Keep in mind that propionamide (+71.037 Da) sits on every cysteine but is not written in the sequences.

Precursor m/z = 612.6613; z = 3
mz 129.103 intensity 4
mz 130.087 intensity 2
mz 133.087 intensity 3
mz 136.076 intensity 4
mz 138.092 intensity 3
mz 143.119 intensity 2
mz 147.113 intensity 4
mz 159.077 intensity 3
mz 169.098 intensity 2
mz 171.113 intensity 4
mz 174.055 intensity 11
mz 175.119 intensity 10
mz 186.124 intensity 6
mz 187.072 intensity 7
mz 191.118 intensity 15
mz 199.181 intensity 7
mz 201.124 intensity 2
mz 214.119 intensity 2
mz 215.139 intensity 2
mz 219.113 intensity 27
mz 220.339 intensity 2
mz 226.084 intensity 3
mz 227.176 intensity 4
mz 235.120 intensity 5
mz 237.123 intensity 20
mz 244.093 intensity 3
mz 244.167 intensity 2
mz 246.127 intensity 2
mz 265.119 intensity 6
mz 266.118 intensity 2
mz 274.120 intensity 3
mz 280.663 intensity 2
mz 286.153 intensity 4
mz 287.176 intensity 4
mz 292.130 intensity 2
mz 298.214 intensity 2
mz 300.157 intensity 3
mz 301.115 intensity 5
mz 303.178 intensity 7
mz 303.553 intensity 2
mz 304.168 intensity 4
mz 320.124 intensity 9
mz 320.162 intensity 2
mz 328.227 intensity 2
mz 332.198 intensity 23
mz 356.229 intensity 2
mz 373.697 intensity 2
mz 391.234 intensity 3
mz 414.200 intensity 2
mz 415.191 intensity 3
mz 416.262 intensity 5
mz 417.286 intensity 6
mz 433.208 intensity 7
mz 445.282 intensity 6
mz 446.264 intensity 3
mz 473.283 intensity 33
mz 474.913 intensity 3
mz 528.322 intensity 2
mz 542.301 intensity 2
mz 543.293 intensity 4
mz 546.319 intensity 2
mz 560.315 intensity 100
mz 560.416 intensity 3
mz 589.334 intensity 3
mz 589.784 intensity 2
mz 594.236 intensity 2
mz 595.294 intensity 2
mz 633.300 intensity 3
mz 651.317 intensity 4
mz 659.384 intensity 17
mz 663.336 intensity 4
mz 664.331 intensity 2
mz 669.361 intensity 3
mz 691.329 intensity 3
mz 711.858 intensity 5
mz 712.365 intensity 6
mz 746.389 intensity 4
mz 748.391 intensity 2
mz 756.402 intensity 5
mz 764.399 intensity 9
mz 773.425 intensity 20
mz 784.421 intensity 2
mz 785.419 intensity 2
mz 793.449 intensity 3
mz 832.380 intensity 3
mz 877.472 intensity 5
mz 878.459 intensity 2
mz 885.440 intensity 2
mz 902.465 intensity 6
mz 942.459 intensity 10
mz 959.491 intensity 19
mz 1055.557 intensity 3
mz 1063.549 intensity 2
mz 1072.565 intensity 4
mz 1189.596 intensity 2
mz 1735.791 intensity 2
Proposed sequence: FALITW[+31.9898]IGENVSGLQR
Certainty: 90%
Modifications: dioxidation on W6; Precursor error: +2.4 ppm; Cleavages seen: 13 of 15; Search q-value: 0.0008
Annotated peaks: 175.119 [y1]; 303.178 [y2]; 416.262 [y3]; 473.283 [y4]; 560.315 [y5]; 280.663 [y5^2]; 659.384 [y6]; 773.425 [y7]; 902.465 [y8]; 959.491 [y9]; 1072.565 [y10]; 219.113 [b2]; 332.198 [b3]; 445.282 [b4]; 764.399 [b6]; 1063.549 [b9]; 286.153 [y2-NH3]; 542.301 [y5-H2O]; 543.293 [y5-NH3]; 756.402 [y7-NH3]; 885.440 [y8-NH3]; 942.459 [y9-NH3]; 1055.557 [y10-NH3]; 528.322 [b5-H2O]; 746.389 [b6-H2O]; 191.118 [a2]; 417.286 [a4]; 143.119 [IG-CO internal]; 159.077 [GE-CO internal]; 171.113 [IG internal]; 186.124 [NV-CO internal]; 187.072 [GE internal]; 199.181 [LI-CO internal]; 214.119 [NV internal]; 215.139 [IT internal]; 226.084 [EN-H2O internal]; 227.176 [LI internal]; 244.093 [EN internal]; 292.130 [TW[+31.9898]-CO internal]; 298.214 [ALI internal]; 300.157 [IGE internal]; 301.115 [GEN internal]; 320.124 [TW[+31.9898] internal]; 414.200 [IGEN internal]; 433.208 [ITW[+31.9898] internal]

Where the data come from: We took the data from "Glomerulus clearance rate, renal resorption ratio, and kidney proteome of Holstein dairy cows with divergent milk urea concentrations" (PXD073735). The sample comes from Bos taurus. Sample conditions: strain: German Holstein; material: kidney cortex and medulla; medium: total mixed ration, 15% crude protein. For digestion, trypsin was used. Data acquired on Q Exactive HF.